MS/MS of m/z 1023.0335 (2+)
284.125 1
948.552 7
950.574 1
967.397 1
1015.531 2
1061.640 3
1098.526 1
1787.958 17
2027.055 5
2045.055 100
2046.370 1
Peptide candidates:
1. QEPGENSEILPSLK(hib)YVR (0.40)
2. none of these (0.60)
Assigned peaks:
  284.125 internal EPG
  948.552 y_7
  967.397 b_9-NH3
  1061.640 y_8
  1787.958 y_15
  2045.055 precursor

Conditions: The sample analysed here came from Mus musculus. Kidney tissue ground in liquid nitrogen and lysed in 8 M urea with deacetylase inhibitors (NAM, TSA). Proteins reduced with DTT, alkylated with iodoacetamide and digested with trypsin. Lactyl-lysine peptides enriched, analysed by LC-MS/MS on a timsTOF Pro. Conditions of this sample: material: kidney. Protein digestion was performed with trypsin. Analysis was carried out on timsTOF Pro. The peak lists were processed by MaxQuant, which moves fragments of known charge to their 1+ m/z.